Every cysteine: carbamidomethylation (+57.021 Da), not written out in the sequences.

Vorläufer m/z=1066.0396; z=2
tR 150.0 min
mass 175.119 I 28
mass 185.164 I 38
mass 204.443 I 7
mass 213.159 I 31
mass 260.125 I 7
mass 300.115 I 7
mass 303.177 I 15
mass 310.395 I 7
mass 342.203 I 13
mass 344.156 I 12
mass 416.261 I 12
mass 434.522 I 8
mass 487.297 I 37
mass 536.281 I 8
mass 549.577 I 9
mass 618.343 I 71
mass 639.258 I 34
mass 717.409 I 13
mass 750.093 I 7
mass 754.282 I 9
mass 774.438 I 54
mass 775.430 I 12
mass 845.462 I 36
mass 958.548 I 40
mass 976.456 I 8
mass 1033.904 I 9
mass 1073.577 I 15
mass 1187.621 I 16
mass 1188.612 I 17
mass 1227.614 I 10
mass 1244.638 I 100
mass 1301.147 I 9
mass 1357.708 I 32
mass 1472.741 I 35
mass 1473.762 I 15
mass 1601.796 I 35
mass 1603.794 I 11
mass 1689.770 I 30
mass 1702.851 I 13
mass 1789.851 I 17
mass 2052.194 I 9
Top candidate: VIESTQ[Deamidated]DLGNDLAGVMALQR - near certain, 99%
Formula: C89H151N25O33S | Calculated mass: 2130.0627 Da | Mass error: +0.9 ppm | Explained intensity: 74% | Cleavages seen: 18 of 19 | Source protein: Spectrin beta chain, non-erythrocytic 1 (Sptbn1, Q62261) | Protein positions: 977-996 | Organism: Mus musculus | Observed mass: 2130.065 Da | Stretches of unproven order: V1-I2
Fragment annotation: 175.119 y1 +R | 303.177 y2 +Q | 416.261 y3 +L | 487.297 y4 +A | 618.343 y5 +M | 717.409 y6 +V | 774.438 y7 +G | 845.462 y8 +A | 958.548 y9 +L | 1073.577 y10 +D | 1187.621 y11 +N | 1244.638 y12 +G | 1357.708 y13 +L | 1472.741 y14 +D | 1601.796 y15 +Q[Deamidated] | 1702.851 y16 +T | 1789.851 y17 +S | 213.159 b2 +VI | 342.203 b3 +E | 1227.614 y12-NH3 | 185.164 a2

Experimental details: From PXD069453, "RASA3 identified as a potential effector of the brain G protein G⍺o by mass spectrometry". The sample was obtained from Mus musculus. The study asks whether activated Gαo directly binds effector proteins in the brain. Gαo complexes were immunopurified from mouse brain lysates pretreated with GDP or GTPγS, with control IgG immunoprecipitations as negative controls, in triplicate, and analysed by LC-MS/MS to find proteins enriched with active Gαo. Sample details: material: whole brain lysate immunoprecipitate; treatment: anti-Gαo IP, GDP; dose: 100 µM nucleotide; extract: gel plug in-gel tryptic digest. Enzyme: trypsin. Instrument = Q Exactive Plus; fragmentation = HCD.